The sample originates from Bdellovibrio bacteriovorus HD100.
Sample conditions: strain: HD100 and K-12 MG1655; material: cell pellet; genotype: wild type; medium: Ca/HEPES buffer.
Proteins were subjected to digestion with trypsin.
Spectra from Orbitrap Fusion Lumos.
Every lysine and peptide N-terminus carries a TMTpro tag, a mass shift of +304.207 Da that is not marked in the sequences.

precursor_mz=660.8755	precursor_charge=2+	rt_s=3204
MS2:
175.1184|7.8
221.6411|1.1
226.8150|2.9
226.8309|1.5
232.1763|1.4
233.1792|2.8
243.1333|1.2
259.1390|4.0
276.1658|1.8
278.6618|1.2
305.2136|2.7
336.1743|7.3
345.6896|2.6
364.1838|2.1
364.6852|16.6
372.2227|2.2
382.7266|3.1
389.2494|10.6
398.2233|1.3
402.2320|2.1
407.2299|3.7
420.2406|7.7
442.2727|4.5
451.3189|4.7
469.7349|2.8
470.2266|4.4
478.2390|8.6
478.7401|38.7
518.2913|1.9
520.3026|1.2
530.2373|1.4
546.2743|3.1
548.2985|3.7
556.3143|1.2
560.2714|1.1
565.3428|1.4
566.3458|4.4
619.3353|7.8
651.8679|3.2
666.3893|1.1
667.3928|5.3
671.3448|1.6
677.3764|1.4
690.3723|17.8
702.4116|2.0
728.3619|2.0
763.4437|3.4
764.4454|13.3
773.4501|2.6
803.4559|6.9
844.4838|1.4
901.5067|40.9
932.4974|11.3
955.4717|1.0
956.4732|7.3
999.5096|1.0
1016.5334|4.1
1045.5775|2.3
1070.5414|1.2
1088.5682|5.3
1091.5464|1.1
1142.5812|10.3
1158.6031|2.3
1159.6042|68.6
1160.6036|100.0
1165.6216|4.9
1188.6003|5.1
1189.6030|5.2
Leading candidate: DGAAAIELTR, probability 0.99
Elemental formula: C50[13C]7H98N14[15N]2O19
Mass error: -0.4 ppm
Residues the ladder does not order: none
Annotation:
m/z 175.12: y(1)
m/z 276.17: y(2)
m/z 389.25: y(3)
m/z 518.29: y(4)
m/z 702.41: y(6)
m/z 773.45: y(7)
m/z 844.48: y(8)
m/z 901.51: y(9)
m/z 420.24: b(1)
m/z 548.30: b(3)
m/z 619.34: b(4)
m/z 690.37: b(5)
m/z 803.46: b(6)
m/z 932.50: b(7)
m/z 1045.58: b(8)
m/z 259.14: y(2)-NH3
m/z 372.22: y(3)-NH3
m/z 520.30: a(3)
m/z 651.87: precursor-H2O++
m/z 305.21: intact tag
Probably mixed in: HNDGLDYVPTDK, charge 3, m/z 661.35; its peaks: y(1) 451.32, b(2) 556.31, y(2) 566.35, y(3) 667.39, b(3) 671.34, b(4) 728.36, y(4) 764.45, b(6) 956.47